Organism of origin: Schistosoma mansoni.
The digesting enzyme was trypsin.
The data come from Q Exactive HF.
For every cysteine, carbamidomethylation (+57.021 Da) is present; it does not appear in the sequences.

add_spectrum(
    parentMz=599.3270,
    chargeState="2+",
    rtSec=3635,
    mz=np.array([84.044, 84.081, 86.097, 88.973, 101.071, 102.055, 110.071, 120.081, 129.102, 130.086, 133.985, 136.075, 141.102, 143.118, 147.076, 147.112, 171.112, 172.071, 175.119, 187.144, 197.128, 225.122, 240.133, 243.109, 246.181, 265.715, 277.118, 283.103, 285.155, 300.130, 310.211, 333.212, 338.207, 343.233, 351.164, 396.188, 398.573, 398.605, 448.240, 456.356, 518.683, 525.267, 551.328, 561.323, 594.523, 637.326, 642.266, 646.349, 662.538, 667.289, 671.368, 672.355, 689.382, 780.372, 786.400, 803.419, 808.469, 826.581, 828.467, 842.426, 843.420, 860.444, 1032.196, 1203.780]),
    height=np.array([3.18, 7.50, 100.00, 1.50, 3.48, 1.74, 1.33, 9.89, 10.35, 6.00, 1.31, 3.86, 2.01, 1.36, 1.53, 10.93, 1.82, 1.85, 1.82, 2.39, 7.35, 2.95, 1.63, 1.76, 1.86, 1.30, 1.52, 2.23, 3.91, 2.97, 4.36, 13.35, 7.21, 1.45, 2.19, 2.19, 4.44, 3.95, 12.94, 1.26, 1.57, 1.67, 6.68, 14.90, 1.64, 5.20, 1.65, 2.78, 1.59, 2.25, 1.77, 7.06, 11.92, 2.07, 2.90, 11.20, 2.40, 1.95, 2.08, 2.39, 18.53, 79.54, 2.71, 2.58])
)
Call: [Gln->pyro-Glu]-QLIGNQLDSVK (0.99)
Mods: cyclisation to pyroglutamate on the N-terminus; Formula: C52H88N14O18; Calculated mass: 1196.6401 Da; Precursor error: -0.5 ppm; Matched intensity: 81%; Bond coverage: 9 of 10; Protein match: Complexin, putative (A0A3Q0KFR3); Residues: 8-18; Taxon: Schistosoma mansoni
What each peak is:
147.112: y1+
246.181: y2+
333.212: y3+
448.240: y4+
561.323: y5+
689.382: y6+
803.419: y7+
860.444: y8+
225.122: b2+
338.207: b3+
637.326: b6+
129.102: y1-H2O+
130.086: y1-NH3+
671.368: y6-H2O+
672.355: y6-NH3+
786.400: y7-NH3+
842.426: y8-H2O+
843.420: y8-NH3+
84.044: a1+
197.128: a2+
310.211: a3+
143.118: internal-IG-CO
171.112: internal-IG
172.071: internal-GN
243.109: internal-NQ
285.155: internal-IGN
300.130: internal-GNQ
84.081: imm. K-NH3
86.097: imm. L/I
101.071: imm. Q